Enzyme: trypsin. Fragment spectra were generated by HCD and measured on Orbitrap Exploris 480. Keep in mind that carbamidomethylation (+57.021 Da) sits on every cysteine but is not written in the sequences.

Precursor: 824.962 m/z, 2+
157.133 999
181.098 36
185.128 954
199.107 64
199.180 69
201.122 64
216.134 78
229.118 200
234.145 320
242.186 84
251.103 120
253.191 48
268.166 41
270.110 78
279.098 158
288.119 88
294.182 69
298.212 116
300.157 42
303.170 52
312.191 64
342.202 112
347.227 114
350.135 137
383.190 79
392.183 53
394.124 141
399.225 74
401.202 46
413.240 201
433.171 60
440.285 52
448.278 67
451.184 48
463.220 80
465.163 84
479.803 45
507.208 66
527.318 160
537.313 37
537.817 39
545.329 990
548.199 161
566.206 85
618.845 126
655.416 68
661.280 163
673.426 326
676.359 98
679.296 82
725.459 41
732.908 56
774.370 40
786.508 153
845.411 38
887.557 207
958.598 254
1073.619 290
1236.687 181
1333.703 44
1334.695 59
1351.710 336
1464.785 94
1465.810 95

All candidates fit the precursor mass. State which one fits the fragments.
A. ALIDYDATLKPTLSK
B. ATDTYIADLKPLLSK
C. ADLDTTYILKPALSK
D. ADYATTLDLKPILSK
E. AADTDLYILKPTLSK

ALIDYDATLKPTLSK, listed as A.

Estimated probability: 0.99
Ion assignments: y(2) +SK = 234.15, y(3) +L = 347.23, y(4) +T = 448.28, y(5) +P = 545.33, y(6) +K = 673.43, y(7) +L = 786.51, y(8) +T = 887.56, y(9) +A = 958.60, y(9)^2 = 479.80, y(10) +D = 1073.62, y(10)^2 = 537.31, y(11) +Y = 1236.69, y(11)^2 = 618.85, y(12) +D = 1351.71, y(12)^2 = 676.36, y(13) +I = 1464.79, y(13)^2 = 732.91, b(2) +AL = 185.13, b(3) +I = 298.21, b(4) +D = 413.24, y(2)-H2O = 216.13, y(5)-H2O = 527.32, y(6)-H2O = 655.42, y(12)-H2O = 1333.70, y(12)-NH3 = 1334.70, b(8)-H2O = 845.41, a(2) = 157.13, internal PT-H2O = 181.10, internal PT = 199.11, internal LS = 201.12, internal ID = 229.12, internal LK = 242.19, internal DY-CO = 251.10, internal DAT-H2O = 270.11, internal DY = 279.10, internal DAT = 288.12, internal PTL-H2O = 294.18, internal PTL = 312.19, internal LID = 342.20, internal YDA = 350.14, internal IDY = 392.18, internal DYD = 394.12, internal PTLS = 399.23, internal DATL = 401.20, internal TLKP = 440.29, internal YDAT = 451.18, internal DYDA = 465.16, internal IDYD = 507.21, y(10)^2 isotope = 537.82